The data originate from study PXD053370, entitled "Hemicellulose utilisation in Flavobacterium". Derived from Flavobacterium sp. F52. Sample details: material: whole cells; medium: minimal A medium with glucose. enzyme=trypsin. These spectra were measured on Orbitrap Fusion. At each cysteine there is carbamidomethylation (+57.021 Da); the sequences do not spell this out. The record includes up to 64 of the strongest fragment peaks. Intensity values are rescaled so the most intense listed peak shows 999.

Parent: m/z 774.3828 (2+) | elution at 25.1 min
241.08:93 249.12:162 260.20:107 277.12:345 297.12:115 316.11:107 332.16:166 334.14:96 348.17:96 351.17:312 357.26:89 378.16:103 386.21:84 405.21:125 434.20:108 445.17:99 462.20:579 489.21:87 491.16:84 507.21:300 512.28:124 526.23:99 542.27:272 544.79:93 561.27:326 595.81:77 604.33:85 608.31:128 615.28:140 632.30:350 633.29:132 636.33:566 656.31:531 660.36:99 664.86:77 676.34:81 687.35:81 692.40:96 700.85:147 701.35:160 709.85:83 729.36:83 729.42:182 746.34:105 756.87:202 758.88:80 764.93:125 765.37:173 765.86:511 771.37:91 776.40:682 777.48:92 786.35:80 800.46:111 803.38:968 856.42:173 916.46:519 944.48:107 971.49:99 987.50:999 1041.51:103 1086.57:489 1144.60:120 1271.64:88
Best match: FEGQIAVFNHNGSK
Certainty: probable, 95%
Not ruled out: n/a
Modifications: none
Calculated monoisotopic mass: 1546.7528 Da
Precursor mass error: -1.2 ppm
Intensity explained: 42%
Ion assignments: 405.21 (y4), 542.27 (y5), 656.31 (y6), 803.38 (y7), 1086.57 (y10), 1271.64 (y12), 636.33 (y12^2), 700.85 (y13^2), 277.12 (b2), 334.14 (b3), 462.20 (b4), 786.35 (y7-NH3), 445.17 (b4-NH3), 249.12 (a2), 434.20 (a4), 765.37 (parent-H2O^2), 765.86 (parent-NH3^2), 701.35 (y13^2 M+1)